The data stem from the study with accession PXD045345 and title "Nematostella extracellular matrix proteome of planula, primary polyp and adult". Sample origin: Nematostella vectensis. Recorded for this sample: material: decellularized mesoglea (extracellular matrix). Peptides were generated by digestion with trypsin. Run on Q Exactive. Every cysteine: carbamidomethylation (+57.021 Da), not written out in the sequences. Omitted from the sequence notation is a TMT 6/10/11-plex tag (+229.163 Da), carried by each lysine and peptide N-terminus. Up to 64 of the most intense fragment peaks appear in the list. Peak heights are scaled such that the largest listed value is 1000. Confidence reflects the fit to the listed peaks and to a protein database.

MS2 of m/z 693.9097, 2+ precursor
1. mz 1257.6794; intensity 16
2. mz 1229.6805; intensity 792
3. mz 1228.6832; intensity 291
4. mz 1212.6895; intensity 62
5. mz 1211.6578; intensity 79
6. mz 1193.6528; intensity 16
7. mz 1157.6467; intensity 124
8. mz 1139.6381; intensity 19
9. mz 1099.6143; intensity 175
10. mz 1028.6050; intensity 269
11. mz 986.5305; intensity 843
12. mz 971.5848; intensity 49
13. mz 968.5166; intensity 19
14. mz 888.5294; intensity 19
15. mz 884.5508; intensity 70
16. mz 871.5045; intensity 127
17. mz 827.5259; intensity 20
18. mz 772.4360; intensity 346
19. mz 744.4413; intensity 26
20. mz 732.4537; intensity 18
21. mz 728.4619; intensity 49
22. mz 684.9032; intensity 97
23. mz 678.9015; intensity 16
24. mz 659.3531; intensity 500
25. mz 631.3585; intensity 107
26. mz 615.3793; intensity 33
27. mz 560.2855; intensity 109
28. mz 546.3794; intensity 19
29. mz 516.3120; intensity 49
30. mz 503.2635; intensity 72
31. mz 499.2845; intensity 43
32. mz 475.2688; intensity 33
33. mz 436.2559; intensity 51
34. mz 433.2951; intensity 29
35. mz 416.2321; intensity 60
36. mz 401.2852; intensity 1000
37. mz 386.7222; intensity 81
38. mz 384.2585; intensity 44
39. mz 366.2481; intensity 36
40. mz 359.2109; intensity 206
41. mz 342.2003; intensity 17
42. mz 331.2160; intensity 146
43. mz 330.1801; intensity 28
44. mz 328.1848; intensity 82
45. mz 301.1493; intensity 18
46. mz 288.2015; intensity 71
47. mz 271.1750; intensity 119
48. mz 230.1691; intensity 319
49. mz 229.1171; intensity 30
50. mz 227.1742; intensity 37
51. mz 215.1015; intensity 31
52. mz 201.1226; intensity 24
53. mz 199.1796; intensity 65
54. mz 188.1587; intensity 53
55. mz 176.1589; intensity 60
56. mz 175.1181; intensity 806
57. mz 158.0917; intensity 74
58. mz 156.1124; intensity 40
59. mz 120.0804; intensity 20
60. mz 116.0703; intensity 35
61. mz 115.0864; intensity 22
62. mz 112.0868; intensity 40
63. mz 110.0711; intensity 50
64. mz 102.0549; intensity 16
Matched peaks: 102.0549 is imm. E, 112.0868 is imm. R-NH3, 158.0917 is y1-NH3, 175.1181 is y1, 199.1796 is internal LI-CO, 201.1226 is internal DL-CO, 215.1015 is internal VD, 227.1742 is internal LI, 229.1171 is internal DL, 230.1691 is cleaved tag, 271.1750 is y2-NH3, 288.2015 is y2, 301.1493 is internal GSGV, 328.1848 is internal IVD, 331.2160 is a1, 342.2003 is internal DLI, 359.2109 is b1, 384.2585 is y3-NH3, 401.2852 is y3, 416.2321 is b2, 475.2688 is a3, 499.2845 is y4-NH3, 503.2635 is b3, 516.3120 is y4, 560.2855 is b4, 615.3793 is y5, 631.3585 is a5, 659.3531 is b5, 684.9032 is prec-H2O++, 728.4619 is y6, 744.4413 is a6, 772.4360 is b6, 827.5259 is y7, 871.5045 is b7, 884.5508 is y8, 968.5166 is b8-H2O, 971.5848 is y9, 986.5305 is b8, 1028.6050 is y10, 1099.6143 is b9, 1212.6895 is b10
Likeliest peptide: EGSGVIVDLIR (99%)
PTMs: only the fixed ones
Calculated mass: 1385.8081 Da
Bond coverage: 10 of 10
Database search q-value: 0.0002
From protein: RuvB-like helicase (NEMVEDRAFT_v1g186514, A7S760)
Organism: Nematostella vectensis
Measured neutral mass: 1385.805 Da